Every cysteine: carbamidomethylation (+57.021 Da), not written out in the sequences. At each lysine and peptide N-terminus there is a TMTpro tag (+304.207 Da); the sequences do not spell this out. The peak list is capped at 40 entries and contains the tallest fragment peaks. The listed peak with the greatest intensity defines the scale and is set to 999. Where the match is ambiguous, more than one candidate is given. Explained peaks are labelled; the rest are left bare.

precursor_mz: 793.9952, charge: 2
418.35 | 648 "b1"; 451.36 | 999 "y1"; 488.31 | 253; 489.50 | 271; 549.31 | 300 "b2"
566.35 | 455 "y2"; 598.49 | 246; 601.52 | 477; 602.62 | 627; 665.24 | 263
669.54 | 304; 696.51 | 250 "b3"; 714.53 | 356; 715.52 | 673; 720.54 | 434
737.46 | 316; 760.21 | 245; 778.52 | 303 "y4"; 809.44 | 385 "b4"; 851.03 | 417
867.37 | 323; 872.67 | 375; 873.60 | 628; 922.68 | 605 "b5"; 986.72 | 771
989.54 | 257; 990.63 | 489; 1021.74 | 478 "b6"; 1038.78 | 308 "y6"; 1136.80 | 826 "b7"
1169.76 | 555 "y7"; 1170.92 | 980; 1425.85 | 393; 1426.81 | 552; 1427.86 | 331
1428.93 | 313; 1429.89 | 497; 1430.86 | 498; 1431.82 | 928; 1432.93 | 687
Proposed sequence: IMFLLVDK
Reliability: 0.99
Other contenders: none in contention
Elemental formula: C63[13C]14H129N11[15N]4O17S | Calculated mass: 1585.9763 Da | From protein: Na(+)/H(+) exchange regulatory cofactor NHE-RF3 (Pdzk1, Q9JIL4) | Order not fixed by the main ion series: none

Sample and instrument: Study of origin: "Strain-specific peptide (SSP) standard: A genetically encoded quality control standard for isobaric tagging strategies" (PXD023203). The sample material stems from Mus musculus. Conditions of this sample: material: liver; mixed channels: liver from 8 mouse strains (129S1/SvImJ, A/J, C57BL/6J, CAST/EiJ, NOD/ShiLtJ, NZO/HlLtJ, PWK/PhJ, WSB/EiJ). Digestion of the proteins employed trypsin. Fragmentation: CID; instrument: Orbitrap Eclipse. Fragment m/z values are accurate only to about 0.5.